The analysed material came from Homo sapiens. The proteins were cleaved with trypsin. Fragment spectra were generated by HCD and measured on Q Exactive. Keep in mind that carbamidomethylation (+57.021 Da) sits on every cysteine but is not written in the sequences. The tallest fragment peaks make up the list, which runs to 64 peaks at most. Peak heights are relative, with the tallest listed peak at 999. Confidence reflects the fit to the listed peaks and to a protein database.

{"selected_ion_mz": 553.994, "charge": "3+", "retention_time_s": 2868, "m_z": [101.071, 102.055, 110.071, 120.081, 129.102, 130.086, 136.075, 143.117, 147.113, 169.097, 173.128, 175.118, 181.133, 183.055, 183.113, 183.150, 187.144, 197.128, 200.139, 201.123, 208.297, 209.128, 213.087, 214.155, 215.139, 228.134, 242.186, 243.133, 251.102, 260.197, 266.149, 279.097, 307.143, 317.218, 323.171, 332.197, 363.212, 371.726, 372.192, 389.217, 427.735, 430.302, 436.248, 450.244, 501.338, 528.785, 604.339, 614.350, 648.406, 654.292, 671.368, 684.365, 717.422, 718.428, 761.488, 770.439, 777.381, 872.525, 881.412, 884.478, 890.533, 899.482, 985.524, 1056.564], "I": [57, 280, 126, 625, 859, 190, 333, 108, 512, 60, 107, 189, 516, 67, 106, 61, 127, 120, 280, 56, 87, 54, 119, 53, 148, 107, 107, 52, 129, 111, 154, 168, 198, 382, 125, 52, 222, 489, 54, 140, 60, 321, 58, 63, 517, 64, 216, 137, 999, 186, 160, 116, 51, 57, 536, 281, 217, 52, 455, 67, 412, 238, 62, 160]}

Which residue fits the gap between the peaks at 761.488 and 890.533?
The spacing of 129.045 matches glutamate (E), whose residue mass is 129.043.

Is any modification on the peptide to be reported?
No, there is none to report.

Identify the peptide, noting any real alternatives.
KLKDEGVELFAIGIK
Assignment confidence: 0.99

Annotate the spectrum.
y1 = 147.113; y2 = 260.197; y3 = 317.218; y4 = 430.302; y5 = 501.338; y6 = 648.406; y7 = 761.488; y8 = 890.533; b2 = 242.186; b5 = 614.350; b6 = 671.368; b7 = 770.439; b8 = 899.482; b8(2+) = 450.244; y1-H2O = 129.102; y1-NH3 = 130.086; y8-H2O = 872.525; int EL-CO = 215.139; int EL = 243.133; int LFA = 332.197; int FAIG = 389.217; E immonium = 102.055; F immonium = 120.081

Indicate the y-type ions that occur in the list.
y1, y2, y3, y4, y5, y6, y7 and y8.

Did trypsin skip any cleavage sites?
2 in total, after K1 and K3.